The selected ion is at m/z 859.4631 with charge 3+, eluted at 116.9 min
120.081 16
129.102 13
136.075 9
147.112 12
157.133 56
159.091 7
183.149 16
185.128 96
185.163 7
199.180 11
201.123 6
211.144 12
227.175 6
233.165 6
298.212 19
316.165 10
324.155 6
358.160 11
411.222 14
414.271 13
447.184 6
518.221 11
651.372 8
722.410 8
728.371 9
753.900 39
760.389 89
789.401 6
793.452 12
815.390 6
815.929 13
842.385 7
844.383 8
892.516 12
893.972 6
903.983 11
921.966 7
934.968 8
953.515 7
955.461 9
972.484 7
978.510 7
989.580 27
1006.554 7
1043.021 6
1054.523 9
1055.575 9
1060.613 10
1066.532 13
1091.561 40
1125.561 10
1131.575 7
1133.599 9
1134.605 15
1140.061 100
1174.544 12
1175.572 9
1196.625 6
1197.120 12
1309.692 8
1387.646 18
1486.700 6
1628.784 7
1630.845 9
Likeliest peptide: AILPPELTIAAVGGVSDKNFGDYTK (near certain)
Mods: none
Elemental formula: C117H186N28O37
Theoretical neutral mass: 2575.3534 Da
Mass error: +5.5 ppm
Measured neutral mass: 2575.367 Da
Order not fixed by the main ion series: A1-I2, T8-I9, G13-V15, S16-D17, N19-D22, Y23-T24
Annotated peaks: 1140.061: y(22) 2+, 185.128: b(2), 760.389: y(22) 3+, 157.133: a(2), 1091.561: y(21) 2+, 298.212: b(3), 1387.646: y(13), 183.149: int. LP-CO, 120.081: immonium F, 411.222: y(3), 129.102: y(1)-H2O, 211.144: int. LP, 1174.544: y(10), 147.112: y(1), 1197.120: y(23) 2+ iso1, 199.180: int. IL-CO, 955.461: y(8)-NH3, 136.075: immonium Y, 651.372: int. PPELTI, 844.383: y(7), 1131.575: y(22)-NH3 2+, 978.510: y(19) 2+, 921.966: y(18) 2+, 972.484: y(8), 1628.784: y(16), 227.175: int. IL, 1486.700: y(14), 1196.625: y(23) 2+, 1043.021: y(20) 2+, 324.155: int. PPE

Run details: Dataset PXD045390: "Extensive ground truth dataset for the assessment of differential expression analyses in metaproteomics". The peptides come from proteins digested with trypsin. MS instrument: Orbitrap Exploris 480 | fragmentation: HCD.